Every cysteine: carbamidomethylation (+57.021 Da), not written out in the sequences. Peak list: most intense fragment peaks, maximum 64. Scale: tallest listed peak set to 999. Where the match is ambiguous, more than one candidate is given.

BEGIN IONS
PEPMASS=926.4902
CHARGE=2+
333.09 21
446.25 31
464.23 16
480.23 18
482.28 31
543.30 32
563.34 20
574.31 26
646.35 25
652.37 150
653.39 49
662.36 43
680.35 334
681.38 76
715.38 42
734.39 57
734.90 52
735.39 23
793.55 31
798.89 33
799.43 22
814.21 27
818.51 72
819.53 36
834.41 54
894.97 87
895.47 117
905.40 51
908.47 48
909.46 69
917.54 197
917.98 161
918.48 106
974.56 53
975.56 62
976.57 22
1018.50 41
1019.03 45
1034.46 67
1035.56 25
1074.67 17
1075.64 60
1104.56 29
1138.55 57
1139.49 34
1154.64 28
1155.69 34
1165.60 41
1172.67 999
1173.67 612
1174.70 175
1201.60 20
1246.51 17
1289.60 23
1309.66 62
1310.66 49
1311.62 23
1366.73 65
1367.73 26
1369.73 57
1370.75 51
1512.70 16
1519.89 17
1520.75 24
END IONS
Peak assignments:
  333.09 y3
  446.25 y4
  574.31 y5
  818.51 y7
  974.56 y9
  1075.64 y10
  1172.67 y11
  1309.66 y12
  1366.73 y13
  734.39 y14++
  798.89 y15++
  834.41 y16++
  543.30 b6
  680.35 b7
  1034.46 b11
  1165.60 b12
  1519.89 b15
  1154.64 y11-H2O
  1155.69 y11-NH3
  662.36 b7-H2O
  652.37 a7
  681.38 b7 iso1
  819.53 y7 iso1
  1035.56 b11 iso1
  1173.67 y11 iso1
  1310.66 y12 iso1
  1367.73 y13 iso1
Peptide call: ALAETGHPTGVMLQIGTR (confidence 0.99)
Mods: none
Matched intensity: 62%
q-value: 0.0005
Precursor neutral mass: 1850.966 Da

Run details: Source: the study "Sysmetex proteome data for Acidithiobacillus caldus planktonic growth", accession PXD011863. The analysed material came from Acidithiobacillus caldus. Recorded for this sample: material: planktonic cells. The digest was prepared with trypsin. Acquired on LTQ Orbitrap Elite. Fragment tolerance: 0.5 m/z.